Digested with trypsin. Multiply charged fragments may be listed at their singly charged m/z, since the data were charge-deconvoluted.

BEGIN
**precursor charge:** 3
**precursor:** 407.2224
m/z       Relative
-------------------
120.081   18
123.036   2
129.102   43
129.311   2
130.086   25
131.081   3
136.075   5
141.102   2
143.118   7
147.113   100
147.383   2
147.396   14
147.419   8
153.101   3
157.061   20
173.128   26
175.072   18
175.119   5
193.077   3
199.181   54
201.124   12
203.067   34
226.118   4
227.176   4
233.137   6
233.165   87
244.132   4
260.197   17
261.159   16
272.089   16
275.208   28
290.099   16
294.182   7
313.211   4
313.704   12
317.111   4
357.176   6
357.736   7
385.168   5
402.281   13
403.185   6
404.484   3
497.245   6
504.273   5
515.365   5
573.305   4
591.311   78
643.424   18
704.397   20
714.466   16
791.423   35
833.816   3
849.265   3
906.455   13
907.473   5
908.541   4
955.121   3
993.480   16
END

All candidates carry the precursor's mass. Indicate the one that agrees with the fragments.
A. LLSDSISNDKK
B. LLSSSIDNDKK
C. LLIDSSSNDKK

A - LLSDSISNDKK. b and y ions matched: 10 for A, 7 for B and 7 for C.

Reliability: very strong, 99%
Fragment matches:
129.102  y1-H2O
130.086  y1-NH3
147.113  y1
173.128  internal LS-CO
175.072  internal SD-CO
199.181  a2
201.124  internal LS
203.067  internal SD
227.176  b2
244.132  y4-NH3²⁺
272.089  internal SDS-H2O
275.208  y2
290.099  internal SDS
317.111  internal SND
403.185  internal LSDS
497.245  y9²⁺
504.273  y4
573.305  y5-H2O
591.311  y5
704.397  y6
791.423  y7
906.455  y8
993.480  y9